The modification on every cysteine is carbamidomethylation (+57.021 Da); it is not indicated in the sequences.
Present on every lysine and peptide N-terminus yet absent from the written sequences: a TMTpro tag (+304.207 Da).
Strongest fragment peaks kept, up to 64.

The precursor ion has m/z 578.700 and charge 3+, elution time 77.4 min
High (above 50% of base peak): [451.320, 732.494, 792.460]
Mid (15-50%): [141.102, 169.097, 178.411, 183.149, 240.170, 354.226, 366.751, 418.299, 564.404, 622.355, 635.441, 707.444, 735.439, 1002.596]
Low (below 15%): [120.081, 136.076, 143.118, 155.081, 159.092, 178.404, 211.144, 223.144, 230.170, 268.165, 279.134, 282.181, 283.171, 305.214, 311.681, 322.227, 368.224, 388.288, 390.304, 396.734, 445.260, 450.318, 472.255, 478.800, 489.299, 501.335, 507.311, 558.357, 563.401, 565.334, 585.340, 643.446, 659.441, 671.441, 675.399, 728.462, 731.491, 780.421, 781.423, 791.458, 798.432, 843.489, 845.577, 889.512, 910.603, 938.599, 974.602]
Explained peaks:
ion	m/z
y1 +K	451.320
y2 +I	564.404
y3 +A	635.441
y4 +P	732.494
y4++	366.751
y5 +I	845.577
b1 +I	418.299
b2 +M[Oxidation]	565.334
b3 +G	622.355
b4 +I	735.439
b5 +G	792.460
b6 +P	889.512
b7 +I	1002.596
b2-CH4SO	501.335
b3-CH4SO	558.357
b4-CH4SO	671.441
b5-CH4SO	728.462
b7-CH4SO	938.599
a1	390.304
a4	707.444
a7	974.602
internal PA-CO	141.102
internal GP	155.081
internal PA	169.097
internal PI-CO	183.149
internal PI	211.144
internal IGP	268.165
internal IPA	282.181
whole tag	305.214
Possible sequences:
1. IM[Oxidation]GIGPIPAIK, firm, 99%
Mods: oxidation on M2; Molecular formula: C68[13C]14H142N14[15N]4O19S; Calculated mass: 1733.0770 Da; Explained intensity: 76%; Backbone bonds with an ion: 10 of 10; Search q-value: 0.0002; From protein: Acetyl-CoA acetyltransferase, cytosolic (ACAT2, Q9BWD1); Protein positions: 292-302; Taxon: Homo sapiens; Observed mass: 1733.078 Da; Cleavage: one end was not made by the enzyme

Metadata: Biological source: Homo sapiens. Enzyme used for proteolysis: trypsin. Acquisition: HCD on Orbitrap Fusion Lumos.